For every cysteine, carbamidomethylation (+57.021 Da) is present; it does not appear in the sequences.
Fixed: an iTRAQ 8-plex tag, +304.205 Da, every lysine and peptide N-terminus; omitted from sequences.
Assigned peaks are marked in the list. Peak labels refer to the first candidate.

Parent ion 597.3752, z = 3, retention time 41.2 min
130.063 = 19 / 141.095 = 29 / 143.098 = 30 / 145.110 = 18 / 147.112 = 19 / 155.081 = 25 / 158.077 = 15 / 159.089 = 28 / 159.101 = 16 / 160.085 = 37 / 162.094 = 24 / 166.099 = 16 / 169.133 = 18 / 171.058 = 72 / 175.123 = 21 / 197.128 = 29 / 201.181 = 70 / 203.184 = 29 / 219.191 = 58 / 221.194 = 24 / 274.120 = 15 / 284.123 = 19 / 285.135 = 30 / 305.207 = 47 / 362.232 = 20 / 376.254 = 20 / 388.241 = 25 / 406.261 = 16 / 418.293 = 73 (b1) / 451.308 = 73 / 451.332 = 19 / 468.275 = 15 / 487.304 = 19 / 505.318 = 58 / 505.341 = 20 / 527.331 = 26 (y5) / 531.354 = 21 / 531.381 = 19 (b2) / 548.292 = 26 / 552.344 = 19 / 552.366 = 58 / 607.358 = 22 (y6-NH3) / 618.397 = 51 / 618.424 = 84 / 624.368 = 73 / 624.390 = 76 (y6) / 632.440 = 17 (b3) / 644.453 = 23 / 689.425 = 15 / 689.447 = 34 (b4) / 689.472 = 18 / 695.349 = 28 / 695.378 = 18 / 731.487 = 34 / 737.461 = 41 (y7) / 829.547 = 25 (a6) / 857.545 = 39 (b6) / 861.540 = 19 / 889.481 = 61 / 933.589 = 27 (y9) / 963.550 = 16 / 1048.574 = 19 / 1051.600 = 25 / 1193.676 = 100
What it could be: {"IITGPAPVLPPAALR": "99%"}
Molecular formula: C77[13C]7H144N21[15N]O20
Theoretical neutral mass: 1789.1132 Da
Error: -5.3 ppm
Cleavages seen: 8 of 14
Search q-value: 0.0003
Protein's organism: Mus musculus
Measured neutral mass: 1789.104 Da
Order not shown by the fragments: P5-A6, P7-V8, P11-R15

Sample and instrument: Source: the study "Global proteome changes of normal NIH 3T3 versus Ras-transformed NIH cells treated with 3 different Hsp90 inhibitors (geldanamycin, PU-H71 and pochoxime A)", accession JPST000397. Material from Mus musculus was analysed. Recorded for this sample: material: cultured fibroblast cells; time: 24 h treatment; medium: DMEM with 10% fetal bovine serum; mixed in run: normal NIH-3T3 and Ras-transformed NIH-3T3 cells treated with vehicle (DMSO), geldanamycin, PU-H71 or pochoxime A. Digestion enzyme: trypsin. Acquired on TripleTOF 5600.